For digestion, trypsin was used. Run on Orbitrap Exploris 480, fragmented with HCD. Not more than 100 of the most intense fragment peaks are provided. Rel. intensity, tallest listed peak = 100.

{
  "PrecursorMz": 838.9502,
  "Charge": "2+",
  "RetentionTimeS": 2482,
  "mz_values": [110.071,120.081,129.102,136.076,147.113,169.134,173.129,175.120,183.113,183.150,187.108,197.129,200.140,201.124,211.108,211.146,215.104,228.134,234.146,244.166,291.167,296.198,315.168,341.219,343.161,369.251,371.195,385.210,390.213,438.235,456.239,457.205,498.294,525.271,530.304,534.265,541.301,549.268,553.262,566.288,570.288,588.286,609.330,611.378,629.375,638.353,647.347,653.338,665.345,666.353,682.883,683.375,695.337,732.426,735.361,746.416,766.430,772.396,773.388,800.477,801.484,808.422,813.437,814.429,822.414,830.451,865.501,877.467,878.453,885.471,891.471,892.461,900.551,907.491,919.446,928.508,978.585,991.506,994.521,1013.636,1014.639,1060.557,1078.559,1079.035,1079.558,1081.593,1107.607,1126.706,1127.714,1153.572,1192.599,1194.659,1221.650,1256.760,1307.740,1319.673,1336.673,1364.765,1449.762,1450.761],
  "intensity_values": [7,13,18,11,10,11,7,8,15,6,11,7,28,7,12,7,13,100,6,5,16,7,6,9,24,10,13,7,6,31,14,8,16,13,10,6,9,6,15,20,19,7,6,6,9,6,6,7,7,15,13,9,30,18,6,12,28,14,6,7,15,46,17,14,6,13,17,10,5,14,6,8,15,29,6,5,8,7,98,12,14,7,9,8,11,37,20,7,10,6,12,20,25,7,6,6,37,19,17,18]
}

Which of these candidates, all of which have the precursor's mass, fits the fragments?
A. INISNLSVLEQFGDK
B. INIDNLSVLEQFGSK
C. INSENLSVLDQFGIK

Candidate B. The number of matched b and y ions is 5 for A, 16 for B and 4 for C.

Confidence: 99%
What each peak is: 147.113 (y1); 234.146 (y2); 291.167 (y3); 438.235 (y4); 695.337 (y6); 808.422 (y7); 907.491 (y8); 994.521 (y9); 1107.607 (y10); 1221.650 (y11); 1336.673 (y12); 1449.762 (y13); 228.134 (b2); 341.219 (b3); 570.288 (b5); 683.375 (b6); 129.102 (y1-18); 549.268 (y5-17); 211.108 (b2-17); 553.262 (b5-17); 666.353 (b6-17); 200.140 (a2); 173.129 (internal LS-28); 183.113 (internal LS-18); 187.108 (internal SV); 201.124 (internal LS); 315.168 (internal NLS); 343.161 (internal NID); 371.195 (internal LEQ); 457.205 (internal NIDN); 120.081 (F immonium); 1450.761 (y13 13C)
Likely co-fragmented peptide: LPVHEAVMNSNLEPVLYSFDIK, 3+, precursor 839.11. Ions: 211.146 (b2); 609.330 (y5); 746.416 (b7); 877.467 (b8); 885.471 (y7); 991.506 (b9); 1081.593 (y9)